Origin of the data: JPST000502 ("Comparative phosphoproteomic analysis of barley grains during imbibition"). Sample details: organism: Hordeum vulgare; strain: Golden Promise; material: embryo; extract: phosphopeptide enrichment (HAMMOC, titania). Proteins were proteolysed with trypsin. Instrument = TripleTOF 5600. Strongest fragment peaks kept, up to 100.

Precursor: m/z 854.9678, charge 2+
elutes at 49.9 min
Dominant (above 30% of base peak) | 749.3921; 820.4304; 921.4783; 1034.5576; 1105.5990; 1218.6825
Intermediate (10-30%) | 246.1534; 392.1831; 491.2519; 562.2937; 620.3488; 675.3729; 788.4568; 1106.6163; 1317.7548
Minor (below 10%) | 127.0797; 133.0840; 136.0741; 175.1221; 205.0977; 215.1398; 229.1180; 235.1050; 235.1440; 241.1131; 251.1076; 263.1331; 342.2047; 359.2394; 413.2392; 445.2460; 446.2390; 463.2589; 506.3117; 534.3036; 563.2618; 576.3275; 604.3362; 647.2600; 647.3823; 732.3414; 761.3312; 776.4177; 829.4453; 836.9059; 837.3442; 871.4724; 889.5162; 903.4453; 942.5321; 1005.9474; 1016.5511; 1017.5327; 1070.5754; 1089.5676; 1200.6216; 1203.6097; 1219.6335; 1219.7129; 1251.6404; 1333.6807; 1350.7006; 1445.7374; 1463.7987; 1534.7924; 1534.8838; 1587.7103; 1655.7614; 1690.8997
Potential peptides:
#1 LDYVLALTAENFLAR | 99%
Mods: none; Monoisotopic mass: 1707.9196 Da; Bond coverage: 13 of 14; Residues the ladder does not order: L1-D2
Assigned peaks:
- imm. Y, 136.0741
- y1, 175.1221
- internal-LT, 215.1398
- b2, 229.1180
- y2, 246.1534
- y3, 359.2394
- b3, 392.1831
- internal-NFLA, 446.2390
- b4, 491.2519
- y4, 506.3117
- b5, 604.3362
- y5, 620.3488
- b6, 675.3729
- y6, 749.3921
- b7, 788.4568
- y7, 820.4304
- b8, 889.5162
- y8, 921.4783
- b9-H2O, 942.5321
- y9-H2O, 1016.5511
- y9-NH3, 1017.5327
- y9, 1034.5576
- b10, 1089.5676
- y10, 1105.5990
- b11, 1203.6097
- y11, 1218.6825
- y12, 1317.7548
- b12-NH3, 1333.6807
- b12, 1350.7006
- b13, 1463.7987
- b14, 1534.7924